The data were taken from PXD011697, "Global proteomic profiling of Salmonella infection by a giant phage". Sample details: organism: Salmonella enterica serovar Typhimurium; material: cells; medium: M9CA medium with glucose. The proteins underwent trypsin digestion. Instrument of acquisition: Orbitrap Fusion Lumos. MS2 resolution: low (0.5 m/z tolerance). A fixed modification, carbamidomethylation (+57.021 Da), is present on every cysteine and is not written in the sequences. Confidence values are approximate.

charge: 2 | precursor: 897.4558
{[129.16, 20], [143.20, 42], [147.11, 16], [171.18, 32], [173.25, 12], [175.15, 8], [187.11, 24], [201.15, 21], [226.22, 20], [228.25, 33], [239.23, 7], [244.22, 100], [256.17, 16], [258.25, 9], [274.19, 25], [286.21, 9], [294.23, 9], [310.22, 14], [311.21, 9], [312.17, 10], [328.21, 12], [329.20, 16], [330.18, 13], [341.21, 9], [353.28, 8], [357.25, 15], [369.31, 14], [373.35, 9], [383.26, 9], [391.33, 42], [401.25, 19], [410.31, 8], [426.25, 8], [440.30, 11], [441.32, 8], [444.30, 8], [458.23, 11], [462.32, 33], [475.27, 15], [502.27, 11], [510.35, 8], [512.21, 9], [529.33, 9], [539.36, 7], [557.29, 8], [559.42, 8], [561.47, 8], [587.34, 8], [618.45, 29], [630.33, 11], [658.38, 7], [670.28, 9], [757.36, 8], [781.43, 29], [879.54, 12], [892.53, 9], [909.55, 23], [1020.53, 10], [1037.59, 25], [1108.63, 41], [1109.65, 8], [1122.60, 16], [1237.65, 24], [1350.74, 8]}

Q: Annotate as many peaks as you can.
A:
147.11  y1
244.22  y2
391.33  y3
462.32  y4
561.47  y5
618.45  y6
781.43  y7
909.55  y8
1037.59  y9
1108.63  y10
1237.65  y11
1350.74  y12
171.18  b2
228.25  b3
357.25  b4
444.30  b5
557.29  b6
757.36  b8
129.16  y1-H2O
226.22  y2-H2O
373.35  y3-H2O
892.53  y8-NH3
1020.53  y9-NH3
426.25  b5-H2O
539.36  b6-H2O
143.20  a2
329.20  a4
529.33  a6
658.38  a7
1109.65  y10 iso1

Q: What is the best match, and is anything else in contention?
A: {"AVGESLEAQQYGVAFPK": "high, 99%"}

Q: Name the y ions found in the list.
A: y1, y2, y3, y4, y5, y6, y7, y8, y9, y10, y11 and y12.